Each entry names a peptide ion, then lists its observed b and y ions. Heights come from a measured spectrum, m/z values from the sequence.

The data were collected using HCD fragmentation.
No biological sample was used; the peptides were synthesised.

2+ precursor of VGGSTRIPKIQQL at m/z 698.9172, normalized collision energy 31
{132.102, 6} <y1>
{157.097, 13} <b2>
{214.119, 5} <b3>
{260.160, 42} <y2>
{301.151, 2} <b4>
{336.195, 3} <b7^2+>
{384.722, 2} <b8^2+>
{388.219, 27} <y3>
{448.769, 8} <b9^2+>
{498.322, 2} <y8^2+>
{501.303, 8} <y4>
{505.311, 19} <b10^2+>
{558.299, 39} <b6>
{569.341, 44} <b11^2+>
{592.362, 2} <y10^2+>
{620.872, 10} <y11^2+>
{629.398, 6} <y5>
{633.370, 55} <b12^2+>
{649.383, 23} <y12^2+>
{671.383, 100} <b7>
{726.451, 49} <y6>
{768.436, 9} <b8>
{839.535, 7} <y7>
{896.531, 57} <b9>
{1009.615, 82} <b10>
{1137.674, 53} <b11>
{1297.759, 6} <y12>

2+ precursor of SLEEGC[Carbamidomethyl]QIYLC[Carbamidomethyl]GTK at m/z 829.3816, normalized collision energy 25
{147.113, 7} <y1>
{201.123, 60} <b2>
{248.160, 4} <y2>
{305.182, 31} <y3>
{330.166, 35} <b3>
{459.209, 21} <b4>
{465.213, 56} <y4>
{516.230, 6} <b5>
{571.770, 5} <y9^2+>
{578.297, 45} <y5>
{600.281, 3} <y10^2+>
{664.802, 10} <y11^2+>
{676.261, 6} <b6>
{729.324, 30} <y12^2+>
{741.360, 100} <y6>
{785.866, 4} <y13^2+>
{804.319, 11} <b7>
{854.444, 39} <y7>
{917.403, 16} <b8>
{982.503, 30} <y8>
{1080.467, 6} <b9>
{1142.533, 25} <y9>
{1193.551, 5} <b10>
{1199.555, 69} <y10>
{1328.597, 43} <y11>
{1353.581, 3} <b11>
{1457.640, 20} <y12>

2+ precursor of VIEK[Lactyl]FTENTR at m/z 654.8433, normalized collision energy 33
{175.119, 8} <y1>
{213.160, 30} <b2>
{276.167, 4} <y2>
{342.202, 4} <b3>
{384.188, 1} <y6^2+>
{390.210, 14} <y3>
{484.246, 5} <y7^2+>
{519.252, 16} <y4>
{542.318, 4} <b4>
{548.767, 1} <y8^2+>
{620.300, 50} <y5>
{767.368, 89} <y6>
{967.484, 48} <y7>
{1096.527, 100} <y8>
{1209.611, 6} <y9>

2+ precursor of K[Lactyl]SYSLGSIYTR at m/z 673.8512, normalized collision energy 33
{175.119, 17} <y1>
{276.167, 9} <y2>
{288.155, 36} <b2>
{439.230, 15} <y3>
{451.219, 26} <b3>
{538.251, 5} <b4>
{552.314, 8} <y4>
{639.346, 17} <y5>
{696.367, 96} <y6>
{809.452, 52} <y7>
{896.484, 92} <y8>
{1059.547, 100} <y9>
{1146.579, 75} <y10>

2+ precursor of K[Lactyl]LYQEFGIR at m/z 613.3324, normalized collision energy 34
{175.119, 14} <y1>
{288.203, 2} <y2>
{314.207, 15} <b2>
{345.224, 7} <y3>
{477.271, 8} <b3>
{492.293, 16} <y4>
{605.329, 1} <b4>
{621.336, 15} <y5>
{734.372, 1} <b5>
{749.394, 26} <y6>
{912.457, 100} <y7>
{1025.542, 26} <y8>

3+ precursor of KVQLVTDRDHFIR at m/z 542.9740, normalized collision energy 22
{175.119, 8} <y1>
{228.171, 10} <b2>
{356.229, 3} <b3>
{422.233, 15} <y6^2+>
{469.313, 3} <b4>
{528.296, 28} <b9^2+>
{530.270, 10} <y8^2+>
{572.330, 15} <y4>
{579.804, 18} <y9^2+>
{636.346, 26} <y10^2+>
{700.376, 100} <y11^2+>
{726.902, 10} <b12^2+>
{749.910, 100} <y12^2+>
{784.456, 5} <b7>

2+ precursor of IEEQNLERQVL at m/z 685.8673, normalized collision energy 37
{132.102, 12} <y1>
{231.170, 7} <y2>
{243.134, 100} <b2>
{372.177, 16} <b3>
{500.235, 4} <b4>
{506.757, 3} <b8^2+>
{515.330, 36} <y4>
{614.278, 7} <b5>
{644.373, 47} <y5>
{727.362, 3} <b6>
{757.457, 44} <y6>
{871.500, 75} <y7>
{999.558, 46} <y8>
{1012.506, 21} <b8>
{1128.601, 90} <y9>
{1140.564, 19} <b9>
{1239.633, 11} <b10>
{1257.643, 38} <y10>